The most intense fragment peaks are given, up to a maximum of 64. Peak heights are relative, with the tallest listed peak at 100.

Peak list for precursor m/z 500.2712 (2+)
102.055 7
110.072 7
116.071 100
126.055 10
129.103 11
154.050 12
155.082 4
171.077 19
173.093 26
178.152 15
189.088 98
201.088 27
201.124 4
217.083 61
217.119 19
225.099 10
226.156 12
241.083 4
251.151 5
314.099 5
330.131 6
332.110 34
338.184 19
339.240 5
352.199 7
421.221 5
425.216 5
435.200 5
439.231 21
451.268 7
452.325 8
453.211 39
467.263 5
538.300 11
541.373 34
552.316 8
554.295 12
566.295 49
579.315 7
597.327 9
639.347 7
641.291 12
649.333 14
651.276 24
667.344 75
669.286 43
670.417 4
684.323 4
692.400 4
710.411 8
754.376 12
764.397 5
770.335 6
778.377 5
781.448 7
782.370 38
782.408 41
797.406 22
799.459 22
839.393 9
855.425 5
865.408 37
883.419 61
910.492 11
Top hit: AEEEPKLLA (prob. 90%)
Theoretical neutral mass: 998.5284 Da
Cleavages seen: 6 of 8
Protein: 1-phosphatidylinositol 4,5-bisphosphate phosphodiesterase beta-3 (PLCB3, Q01970)
Position in protein: 1162-1170
Precursor neutral mass: 998.528 Da
What each peak is:
- 541.373: y5+
- 201.088: b2+
- 173.093: a2+
- 797.406: b7+
- 799.459: y7+
- 910.492: b8+
- 102.055: imm. E
- 781.448: y7-H2O+
- 330.131: b3+
- 670.417: y6+
- 684.323: b6+
Probable co-eluting peptide: SEDISHITP [z=2] - y1+ 116.071, b2+ 217.083, y2+ 217.119, b3+ 332.110, y4+ 467.263, y5+ 554.295, b6+ 669.286, b7+ 782.370, y7+ 782.408, b8+ 883.419

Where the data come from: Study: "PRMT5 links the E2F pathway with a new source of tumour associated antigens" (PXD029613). The sample comes from Homo sapiens. Recorded for this sample: strain: HCT116; material: colon cancer cells. These peptides were analyzed without prior protease digestion. Acquisition instrument: Orbitrap Fusion Lumos.